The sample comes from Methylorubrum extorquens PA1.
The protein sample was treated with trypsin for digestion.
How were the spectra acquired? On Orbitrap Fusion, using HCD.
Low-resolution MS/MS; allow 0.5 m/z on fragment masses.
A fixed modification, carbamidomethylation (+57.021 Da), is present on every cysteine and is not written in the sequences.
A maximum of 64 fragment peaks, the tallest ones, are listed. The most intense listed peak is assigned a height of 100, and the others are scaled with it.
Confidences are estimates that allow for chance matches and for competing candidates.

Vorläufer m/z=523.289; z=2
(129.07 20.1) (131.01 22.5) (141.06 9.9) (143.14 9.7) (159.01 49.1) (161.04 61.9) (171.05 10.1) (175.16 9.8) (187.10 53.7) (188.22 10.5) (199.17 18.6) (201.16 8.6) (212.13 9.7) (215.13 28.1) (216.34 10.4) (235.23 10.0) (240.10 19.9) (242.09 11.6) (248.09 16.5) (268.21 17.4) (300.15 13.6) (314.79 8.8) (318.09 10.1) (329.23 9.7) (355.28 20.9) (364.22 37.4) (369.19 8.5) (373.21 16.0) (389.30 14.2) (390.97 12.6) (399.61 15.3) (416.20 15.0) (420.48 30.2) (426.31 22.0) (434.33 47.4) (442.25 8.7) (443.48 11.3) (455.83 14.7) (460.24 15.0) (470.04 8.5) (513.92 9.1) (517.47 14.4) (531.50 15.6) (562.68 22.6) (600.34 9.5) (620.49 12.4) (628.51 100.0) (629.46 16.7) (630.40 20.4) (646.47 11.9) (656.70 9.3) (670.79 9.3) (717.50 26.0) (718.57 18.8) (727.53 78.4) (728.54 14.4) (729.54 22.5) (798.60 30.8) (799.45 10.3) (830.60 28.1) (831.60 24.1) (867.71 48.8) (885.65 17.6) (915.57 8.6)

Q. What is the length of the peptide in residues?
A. Residue count: 11.

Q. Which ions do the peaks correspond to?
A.
m/z 161.04: y2 +AA
m/z 373.21: b3 +KMI
m/z 460.24: b4 +S
m/z 628.51: b6 +PA
m/z 727.53: b7 +V
m/z 798.60: b8 +A
m/z 885.65: b9 +S
m/z 355.28: b3-H2O
m/z 629.46: b6 13C
m/z 728.54: b7 13C
m/z 799.45: b8 13C

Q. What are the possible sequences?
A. KMISPAVASAA
Estimated probability: 0.99

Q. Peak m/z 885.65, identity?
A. m/z 885.65 is labelled b9, which refers to the first 9 residues (KMISPAVAS), charge 1+.

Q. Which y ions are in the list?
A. y2.